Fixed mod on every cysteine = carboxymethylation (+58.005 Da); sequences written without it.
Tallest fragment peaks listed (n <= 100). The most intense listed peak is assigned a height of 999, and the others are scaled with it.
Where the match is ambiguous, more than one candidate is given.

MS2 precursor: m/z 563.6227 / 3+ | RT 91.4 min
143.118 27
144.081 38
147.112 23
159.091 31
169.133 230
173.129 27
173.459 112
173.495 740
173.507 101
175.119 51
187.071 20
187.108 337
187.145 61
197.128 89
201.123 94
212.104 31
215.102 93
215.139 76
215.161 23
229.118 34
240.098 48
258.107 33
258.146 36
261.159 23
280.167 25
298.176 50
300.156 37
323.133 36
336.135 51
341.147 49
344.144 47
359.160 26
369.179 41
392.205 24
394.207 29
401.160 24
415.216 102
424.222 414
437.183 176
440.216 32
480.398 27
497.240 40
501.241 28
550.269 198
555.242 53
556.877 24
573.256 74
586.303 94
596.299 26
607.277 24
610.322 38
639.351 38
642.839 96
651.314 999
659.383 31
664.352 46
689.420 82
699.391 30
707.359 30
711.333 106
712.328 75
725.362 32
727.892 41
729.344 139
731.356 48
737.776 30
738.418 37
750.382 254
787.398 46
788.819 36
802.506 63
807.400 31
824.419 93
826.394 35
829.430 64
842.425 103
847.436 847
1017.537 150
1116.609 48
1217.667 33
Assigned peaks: 175.12: y1, 336.14: y2, 437.18: y3, 550.27: y4, 651.31: y5, 750.38: y6, 847.44: y7, 424.22: y7++, 1017.54: y9, 1116.61: y10, 1217.67: y11, 215.10: b2, 344.14: b3, 573.26: b5, 729.34: b7, 842.43: b8, 829.43: y7-H2O, 415.22: y7-H2O++, 664.35: y12-H2O++, 555.24: b5-H2O, 711.33: b7-H2O, 824.42: b8-H2O, 187.11: a2, 169.13: int(PV-CO), 173.13: int(TV-CO), 187.15: int(TL-CO), 197.13: int(PV), 201.12: int(TV), 215.14: int(TL), 229.12: int(VE), 240.10: int(EQ-H2O), 258.11: int(EQ), 258.15: int(TVG), 280.17: int(PVT-H2O), 298.18: int(PVT)
Peptide call: DVEQTVGLPVTLTCR
Confidence in the match: confident
Other possibilities: none
Modifications: only the fixed ones | Bonds covered: 13 of 14 | Precursor neutral mass: 1687.846 Da | Order not fixed by the main ion series: D1-V2

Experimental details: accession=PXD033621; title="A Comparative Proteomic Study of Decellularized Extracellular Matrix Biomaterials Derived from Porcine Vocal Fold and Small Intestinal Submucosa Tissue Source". The analysed material came from Sus scrofa. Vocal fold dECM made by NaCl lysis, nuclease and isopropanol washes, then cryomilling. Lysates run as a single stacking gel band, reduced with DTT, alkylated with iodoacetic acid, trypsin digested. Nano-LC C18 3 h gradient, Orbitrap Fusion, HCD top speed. Sample conditions: material: vocal fold; treatment: decellularized. Peptides were generated by digestion with trypsin. Acquisition instrument: Orbitrap Fusion.